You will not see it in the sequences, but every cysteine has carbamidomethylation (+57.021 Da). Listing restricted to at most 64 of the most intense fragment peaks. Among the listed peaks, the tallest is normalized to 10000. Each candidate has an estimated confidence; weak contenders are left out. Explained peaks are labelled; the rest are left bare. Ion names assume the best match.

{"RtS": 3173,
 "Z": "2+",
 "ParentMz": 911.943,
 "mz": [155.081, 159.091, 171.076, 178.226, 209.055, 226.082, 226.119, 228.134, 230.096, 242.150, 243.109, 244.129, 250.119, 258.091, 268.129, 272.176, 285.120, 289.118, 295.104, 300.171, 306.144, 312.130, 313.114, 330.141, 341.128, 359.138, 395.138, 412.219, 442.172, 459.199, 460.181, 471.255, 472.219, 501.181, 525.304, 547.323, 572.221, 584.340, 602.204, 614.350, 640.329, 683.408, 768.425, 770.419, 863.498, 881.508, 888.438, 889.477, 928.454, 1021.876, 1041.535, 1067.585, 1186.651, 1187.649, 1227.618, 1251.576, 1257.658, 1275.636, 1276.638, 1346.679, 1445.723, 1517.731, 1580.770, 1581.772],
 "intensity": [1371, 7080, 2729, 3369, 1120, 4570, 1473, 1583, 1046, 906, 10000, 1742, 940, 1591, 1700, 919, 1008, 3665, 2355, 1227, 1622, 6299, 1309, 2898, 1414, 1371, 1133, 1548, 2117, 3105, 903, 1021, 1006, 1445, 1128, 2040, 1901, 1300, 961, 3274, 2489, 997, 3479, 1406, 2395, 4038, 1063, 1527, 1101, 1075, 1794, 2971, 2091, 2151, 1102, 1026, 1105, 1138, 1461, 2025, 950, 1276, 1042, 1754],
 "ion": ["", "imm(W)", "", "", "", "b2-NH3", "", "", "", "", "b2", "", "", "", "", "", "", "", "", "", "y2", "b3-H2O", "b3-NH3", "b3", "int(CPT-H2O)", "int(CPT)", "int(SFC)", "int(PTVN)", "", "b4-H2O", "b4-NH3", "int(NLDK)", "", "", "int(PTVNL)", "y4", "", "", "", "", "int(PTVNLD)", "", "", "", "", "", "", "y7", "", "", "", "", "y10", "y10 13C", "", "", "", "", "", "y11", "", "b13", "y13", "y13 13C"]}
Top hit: NQSFCPTVNLDKLWT, probability 0.99
Molecular formula: C81H123N21O25S | Monoisotopic mass: 1821.8720 Da | Explained intensity: 48% | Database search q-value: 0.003 | Source protein: Large ribosomal subunit protein uL15 (RPL27A, P46776) | Residues whose order the peaks leave open: N1-Q2, P6-V8, N9-D11, K12-L13, W14-T15

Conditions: The sample was sourced from Homo sapiens. Protein cleavage by trypsin. How were the spectra acquired? On Orbitrap Fusion Lumos, using HCD.